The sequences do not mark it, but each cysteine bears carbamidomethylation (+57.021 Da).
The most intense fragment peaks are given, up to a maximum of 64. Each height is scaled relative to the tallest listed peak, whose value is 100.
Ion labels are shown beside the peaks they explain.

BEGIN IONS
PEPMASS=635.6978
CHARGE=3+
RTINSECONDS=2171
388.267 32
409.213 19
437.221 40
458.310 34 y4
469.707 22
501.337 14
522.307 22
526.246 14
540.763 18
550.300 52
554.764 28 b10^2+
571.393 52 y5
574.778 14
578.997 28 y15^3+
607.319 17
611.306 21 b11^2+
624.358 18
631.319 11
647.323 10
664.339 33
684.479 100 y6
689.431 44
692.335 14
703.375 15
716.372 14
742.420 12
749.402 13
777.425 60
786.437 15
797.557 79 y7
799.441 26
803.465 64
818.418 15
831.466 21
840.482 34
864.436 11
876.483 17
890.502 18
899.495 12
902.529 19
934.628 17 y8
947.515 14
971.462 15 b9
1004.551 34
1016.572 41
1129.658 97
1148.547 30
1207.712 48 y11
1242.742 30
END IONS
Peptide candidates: {"LGHNYIGSEHLLLGLLR": 0.90}
PTMs: none; Elemental formula: C87H141N25O23; Mass error: +4.4 ppm; Explained intensity: 30%; Bond coverage: 7 of 16; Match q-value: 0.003; Neutral mass: 1904.072 Da

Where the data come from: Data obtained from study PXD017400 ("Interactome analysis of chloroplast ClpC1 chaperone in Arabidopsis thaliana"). Sample from Arabidopsis thaliana. Recorded for this sample: material: rosette leaf, StrepTactin affinity eluate. enzyme=trypsin. Data acquired on Q Exactive.